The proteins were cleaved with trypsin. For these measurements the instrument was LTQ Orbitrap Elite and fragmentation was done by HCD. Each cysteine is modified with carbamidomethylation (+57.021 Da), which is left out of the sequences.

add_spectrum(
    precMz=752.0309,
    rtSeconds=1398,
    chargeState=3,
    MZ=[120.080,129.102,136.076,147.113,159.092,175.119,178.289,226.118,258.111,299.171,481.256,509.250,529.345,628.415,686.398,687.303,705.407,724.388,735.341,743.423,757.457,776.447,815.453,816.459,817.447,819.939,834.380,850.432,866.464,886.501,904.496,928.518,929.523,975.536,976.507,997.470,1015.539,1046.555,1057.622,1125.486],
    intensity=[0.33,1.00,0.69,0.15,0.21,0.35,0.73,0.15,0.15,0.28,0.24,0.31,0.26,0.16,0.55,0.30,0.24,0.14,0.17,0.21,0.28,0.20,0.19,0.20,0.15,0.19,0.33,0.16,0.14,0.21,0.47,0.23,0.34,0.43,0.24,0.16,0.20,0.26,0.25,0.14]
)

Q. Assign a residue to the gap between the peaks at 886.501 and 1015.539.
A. The two peaks differ by 129.038; this matches glutamate (E), residue mass 129.043.

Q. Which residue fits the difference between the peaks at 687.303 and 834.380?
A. Gap: 147.077 | Match: phenylalanine (F) | Residue mass: 147.068

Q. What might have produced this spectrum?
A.
1. HIDSAYFYQNEEEVGLAIR | high

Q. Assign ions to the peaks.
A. imm. F = 120.080, imm. Y = 136.076, y1 = 175.119, y5 = 529.345, y6 = 628.415, b6 = 687.303, y7 = 757.457, b7 = 834.380, y8 = 886.501, y9 = 1015.539, b9 = 1125.486